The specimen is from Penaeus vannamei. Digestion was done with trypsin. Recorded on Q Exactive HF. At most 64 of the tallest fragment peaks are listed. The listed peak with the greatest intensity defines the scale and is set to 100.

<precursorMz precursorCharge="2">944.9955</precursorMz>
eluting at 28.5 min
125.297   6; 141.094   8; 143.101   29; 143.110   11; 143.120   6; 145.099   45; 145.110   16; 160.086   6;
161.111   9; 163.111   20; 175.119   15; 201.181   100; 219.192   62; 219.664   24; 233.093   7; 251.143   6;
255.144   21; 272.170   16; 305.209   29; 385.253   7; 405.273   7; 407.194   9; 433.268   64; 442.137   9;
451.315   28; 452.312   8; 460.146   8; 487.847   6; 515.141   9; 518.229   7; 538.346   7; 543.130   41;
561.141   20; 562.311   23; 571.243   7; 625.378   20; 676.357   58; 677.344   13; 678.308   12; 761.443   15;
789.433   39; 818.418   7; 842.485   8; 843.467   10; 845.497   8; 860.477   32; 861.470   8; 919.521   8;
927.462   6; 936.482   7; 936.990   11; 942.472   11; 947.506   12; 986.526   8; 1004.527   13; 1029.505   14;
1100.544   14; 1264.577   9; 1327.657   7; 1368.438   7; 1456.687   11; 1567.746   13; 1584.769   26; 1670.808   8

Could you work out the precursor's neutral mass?
Neutral mass: 1887.976 Da; formula: (m/z − 1.00728) × 2.

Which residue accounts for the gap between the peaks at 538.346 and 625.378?
The gap comes to 87.032. The residue that fits is serine (S), residue mass 87.032.

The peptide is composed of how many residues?
12 residues in total.

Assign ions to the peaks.
- y1, 451.32
- y2, 538.35
- y3, 625.38
- y6, 942.47
- y7, 1029.51
- y8, 1100.54
- y10, 1327.66
- b1, 433.27
- b2, 562.31
- b3, 676.36
- b4, 789.43
- b5, 860.48
- b6, 947.51
- b7, 1004.53
- b7-H2O, 986.53
- a1, 405.27
- a4, 761.44
- parent-NH3^2, 936.48
- cleaved tag, 305.21
- parent-NH3^2 iso1, 936.99

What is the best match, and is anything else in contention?
(itraq8)-QENLASGMESSK(itraq8)
P(correct): 99%
Could also be: none close

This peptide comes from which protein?
Cysteine sulfinic acid decarboxylase (A0A0K0VKJ0), residues 30 to 41.

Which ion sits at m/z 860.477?
The annotation at m/z 860.477 is b5, which stands for the first 5 residues (QENLA), charge 1+.

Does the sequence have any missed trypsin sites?
Zero missed sites.

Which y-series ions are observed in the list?
y1, y2, y3, y6, y7, y8 and y10.